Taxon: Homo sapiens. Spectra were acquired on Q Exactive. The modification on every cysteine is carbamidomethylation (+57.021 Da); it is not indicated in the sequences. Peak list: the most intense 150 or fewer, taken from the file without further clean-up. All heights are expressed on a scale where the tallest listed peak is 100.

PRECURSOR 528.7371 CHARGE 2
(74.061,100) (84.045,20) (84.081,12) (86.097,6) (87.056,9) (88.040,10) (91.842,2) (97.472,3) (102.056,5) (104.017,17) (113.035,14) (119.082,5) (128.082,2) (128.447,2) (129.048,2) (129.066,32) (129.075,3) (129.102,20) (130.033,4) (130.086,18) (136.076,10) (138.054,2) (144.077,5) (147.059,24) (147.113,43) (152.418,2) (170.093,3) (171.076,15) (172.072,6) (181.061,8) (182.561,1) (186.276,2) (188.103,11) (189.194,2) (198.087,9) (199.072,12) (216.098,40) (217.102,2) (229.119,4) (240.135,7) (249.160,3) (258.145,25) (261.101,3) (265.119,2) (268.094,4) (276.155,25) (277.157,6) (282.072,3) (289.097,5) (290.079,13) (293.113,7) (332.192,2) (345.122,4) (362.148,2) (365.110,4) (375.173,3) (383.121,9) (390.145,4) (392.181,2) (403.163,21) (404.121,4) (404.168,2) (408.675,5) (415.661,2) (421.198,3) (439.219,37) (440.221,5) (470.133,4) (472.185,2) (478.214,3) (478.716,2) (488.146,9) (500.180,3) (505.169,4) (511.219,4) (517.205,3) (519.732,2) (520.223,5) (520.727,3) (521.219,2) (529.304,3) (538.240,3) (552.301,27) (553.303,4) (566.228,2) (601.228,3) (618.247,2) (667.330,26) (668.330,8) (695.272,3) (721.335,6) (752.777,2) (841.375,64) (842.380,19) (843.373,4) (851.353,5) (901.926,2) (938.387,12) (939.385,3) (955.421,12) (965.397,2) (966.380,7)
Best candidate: (ac)-SM(ox)LNNYEK (0.99)
Modified residues: acetylation on the N-terminus and oxidation on M2
Elemental formula: C44H69N11O17S
Monoisotopic mass: 1055.4594 Da
Mass error: +0.3 ppm
Bond coverage: 3 of 7
Precursor neutral mass: 1055.460 Da
Assigned peaks: y1 at 147.11, y2 at 276.16, y3 at 439.22, y1-H2O at 129.10, y1-NH3 at 130.09, y2-H2O at 258.15, b4-CH4SO at 440.22, b5-NH3 at 601.23, a1 at 102.06, precursor-H2O(2+) at 519.73, precursor-NH3(2+) at 520.22, internal M(ox)LN at 375.17, Imm-E-H2O at 84.05, Imm-K-NH3 at 84.08, Imm-L/I at 86.10, Imm-N at 87.06, Imm-Y at 136.08, y2 13C at 277.16, precursor-NH3(2+) 13C at 520.73